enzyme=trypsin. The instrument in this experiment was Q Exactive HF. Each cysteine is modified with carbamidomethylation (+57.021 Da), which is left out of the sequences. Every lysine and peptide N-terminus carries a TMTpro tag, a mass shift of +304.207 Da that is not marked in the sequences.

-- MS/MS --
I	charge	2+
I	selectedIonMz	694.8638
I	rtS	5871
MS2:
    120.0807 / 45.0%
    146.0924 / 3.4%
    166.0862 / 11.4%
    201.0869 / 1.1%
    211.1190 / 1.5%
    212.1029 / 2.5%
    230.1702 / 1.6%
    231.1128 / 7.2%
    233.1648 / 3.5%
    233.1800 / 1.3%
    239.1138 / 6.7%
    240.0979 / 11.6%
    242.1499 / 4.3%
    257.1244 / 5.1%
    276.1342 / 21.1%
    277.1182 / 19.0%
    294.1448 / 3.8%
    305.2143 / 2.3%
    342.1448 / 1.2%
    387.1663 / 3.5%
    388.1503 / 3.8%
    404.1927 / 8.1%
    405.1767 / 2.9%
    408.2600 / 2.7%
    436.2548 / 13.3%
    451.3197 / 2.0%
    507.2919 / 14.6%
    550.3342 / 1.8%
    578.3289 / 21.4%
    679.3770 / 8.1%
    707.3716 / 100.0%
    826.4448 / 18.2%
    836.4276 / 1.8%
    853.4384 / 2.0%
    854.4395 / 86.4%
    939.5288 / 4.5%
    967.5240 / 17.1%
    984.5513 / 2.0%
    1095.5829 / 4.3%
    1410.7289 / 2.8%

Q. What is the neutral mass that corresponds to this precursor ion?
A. Neutral mass: 1387.713 Da; formula: (m/z − 1.00728) × 2.

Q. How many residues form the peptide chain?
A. Peptide length = 9 residues.

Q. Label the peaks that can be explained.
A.
* 120.0807 = imm. F
* 166.0862 = y1
* 201.0869 = AE internal
* 242.1499 = IQ internal
* 257.1244 = QQ internal
* 276.1342 = y2-18
* 277.1182 = y2-17
* 294.1448 = y2
* 305.2143 = tag ion
* 404.1927 = y3-18
* 405.1767 = y3-17
* 408.2600 = a1
* 436.2548 = b1
* 507.2919 = b2
* 550.3342 = a3
* 578.3289 = b3
* 679.3770 = a4
* 707.3716 = b4
* 826.4448 = a5
* 836.4276 = b5-18
* 854.4395 = b5
* 939.5288 = a6
* 967.5240 = b6
* 1095.5829 = b7

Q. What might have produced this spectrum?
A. MAAEFIQQF, 99%